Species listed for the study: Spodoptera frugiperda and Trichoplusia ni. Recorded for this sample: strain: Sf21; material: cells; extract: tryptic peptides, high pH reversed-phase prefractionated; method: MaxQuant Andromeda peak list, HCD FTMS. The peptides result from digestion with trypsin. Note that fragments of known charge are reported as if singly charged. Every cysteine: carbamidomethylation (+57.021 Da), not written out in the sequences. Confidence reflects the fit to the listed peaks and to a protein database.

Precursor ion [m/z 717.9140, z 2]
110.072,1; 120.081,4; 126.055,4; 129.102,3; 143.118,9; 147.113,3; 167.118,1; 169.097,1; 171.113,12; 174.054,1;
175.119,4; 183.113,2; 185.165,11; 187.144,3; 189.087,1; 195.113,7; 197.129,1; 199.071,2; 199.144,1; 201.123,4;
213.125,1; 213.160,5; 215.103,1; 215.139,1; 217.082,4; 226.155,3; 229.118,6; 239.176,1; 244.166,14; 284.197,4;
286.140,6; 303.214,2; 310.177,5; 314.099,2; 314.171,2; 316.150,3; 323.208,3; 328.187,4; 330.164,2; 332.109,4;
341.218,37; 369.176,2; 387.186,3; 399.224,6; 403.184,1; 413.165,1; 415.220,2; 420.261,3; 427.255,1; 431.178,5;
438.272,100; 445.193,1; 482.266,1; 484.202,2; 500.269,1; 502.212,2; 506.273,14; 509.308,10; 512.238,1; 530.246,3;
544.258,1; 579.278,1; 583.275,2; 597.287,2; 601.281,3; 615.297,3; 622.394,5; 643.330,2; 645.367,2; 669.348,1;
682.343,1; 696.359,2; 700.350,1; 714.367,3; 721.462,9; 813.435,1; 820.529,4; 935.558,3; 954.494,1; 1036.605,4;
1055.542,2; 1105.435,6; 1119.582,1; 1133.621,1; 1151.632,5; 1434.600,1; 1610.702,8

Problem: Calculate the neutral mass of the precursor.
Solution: Neutral mass: 1433.813 Da; formula: (m/z − 1.00728) × 2.

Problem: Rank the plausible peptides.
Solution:
* LGIDTDVVLAPPPK (high)

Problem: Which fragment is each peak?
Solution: 147.113 is y1; 244.166 is y2; 341.218 is y3; 438.272 is y4; 509.308 is y5; 622.394 is y6; 721.462 is y7; 820.529 is y8; 935.558 is y9; 1036.605 is y10; 1151.632 is y11; 171.113 is b2; 284.197 is b3; 399.224 is b4; 500.269 is b5; 615.297 is b6; 714.367 is b7; 813.435 is b8; 129.102 is y1-H2O; 226.155 is y2-H2O; 323.208 is y3-H2O; 420.261 is y4-H2O; 1133.621 is y11-H2O; 482.266 is b5-H2O; 597.287 is b6-H2O; 696.359 is b7-H2O; 143.118 is a2; 167.118 is int. PP-CO; 169.097 is int. AP; 185.165 is int. VL-CO; 189.087 is int. DT-CO; 195.113 is int. PP; 199.071 is int. DT-H2O; 199.144 is int. VV; 201.123 is int. ID-CO; 213.160 is int. VL; 215.103 is int. DV; 217.082 is int. DT; 229.118 is int. ID; 286.140 is int. GID; 314.099 is int. DTD-H2O; 314.171 is int. DVV; 316.150 is int. TDV; 330.164 is int. IDT; 332.109 is int. DTD; 387.186 is int. GIDT; 415.220 is int. TDVV; 427.255 is int. DVVL; 431.178 is int. DTDV; 445.193 is int. IDTD

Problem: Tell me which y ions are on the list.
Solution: y1, y2, y3, y4, y5, y6, y7, y8, y9, y10 and y11.